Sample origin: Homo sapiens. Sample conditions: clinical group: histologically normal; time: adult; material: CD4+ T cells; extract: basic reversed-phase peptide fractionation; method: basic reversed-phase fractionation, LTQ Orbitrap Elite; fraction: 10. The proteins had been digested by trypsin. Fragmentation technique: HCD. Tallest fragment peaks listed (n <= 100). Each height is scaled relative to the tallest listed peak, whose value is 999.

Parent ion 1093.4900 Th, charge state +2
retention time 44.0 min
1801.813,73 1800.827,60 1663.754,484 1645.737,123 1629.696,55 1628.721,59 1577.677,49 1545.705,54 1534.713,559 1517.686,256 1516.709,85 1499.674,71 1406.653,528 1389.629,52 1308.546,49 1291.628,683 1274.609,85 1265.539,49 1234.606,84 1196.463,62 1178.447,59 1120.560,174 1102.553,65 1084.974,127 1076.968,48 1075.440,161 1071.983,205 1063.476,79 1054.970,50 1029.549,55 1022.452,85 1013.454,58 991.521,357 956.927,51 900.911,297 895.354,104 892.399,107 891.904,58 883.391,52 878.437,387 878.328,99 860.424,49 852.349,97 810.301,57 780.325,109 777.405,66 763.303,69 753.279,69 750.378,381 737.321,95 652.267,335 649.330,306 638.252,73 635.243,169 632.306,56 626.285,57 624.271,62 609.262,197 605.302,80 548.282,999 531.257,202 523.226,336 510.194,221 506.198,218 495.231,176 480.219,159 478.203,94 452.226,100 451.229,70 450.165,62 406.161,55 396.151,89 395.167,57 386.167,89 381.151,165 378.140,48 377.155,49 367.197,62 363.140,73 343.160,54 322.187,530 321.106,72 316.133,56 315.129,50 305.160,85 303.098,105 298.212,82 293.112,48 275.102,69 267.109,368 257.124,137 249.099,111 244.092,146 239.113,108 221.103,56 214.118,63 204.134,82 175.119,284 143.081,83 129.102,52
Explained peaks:
143.08  b1
175.12  y1
239.11  b2-H2O
244.09  int NE
249.10  int EH-H2O
257.12  b2
267.11  int EH
305.16  y2-NH3
322.19  y2
363.14  int NEH-H2O
377.16  int HEQ-H2O
378.14  int EHE-H2O
381.15  int NEH
386.17  b3
395.17  int HEQ
396.15  int EHE
451.23  y3
495.23  a4
506.20  b4-NH3
510.19  int NEHE
523.23  b4
531.26  y4-NH3
548.28  y4
624.27  a5
632.31  y5-NH3
635.24  b5-NH3
649.33  y5
652.27  b5
750.38  y6
763.30  b6-NH3
780.33  b6
860.42  y7-H2O
878.33  b7-NH3
878.44  y7
891.90  y15-H2O^2+
892.40  y15-NH3^2+
895.35  b7
900.91  y15^2+
956.93  y16-NH3^2+
991.52  y8
1013.45  y17-H2O^2+
1022.45  y17^2+
1084.97  parent-NH3^2+
1102.55  y9-H2O
1120.56  y9
1234.61  y10
1274.61  y11-NH3
1291.63  y11
1308.55  b11
1389.63  y12-NH3
1406.65  y12
1516.71  y13-H2O
1517.69  y13-NH3
1534.71  y13
1645.74  y14-H2O
1663.75  y14
1800.83  y15
Assignment: (+43.01)-VNEHEQDGNELQTTPEFR
Posterior probability: 99%
Modified residues: carbamylation on the N-terminus | Calculated mass: 2184.9672 Da | Backbone bonds with an ion: 17 of 17 | Protein's organism: Homo sapiens | Measured neutral mass: 2184.965 Da | Residues the ladder does not order: none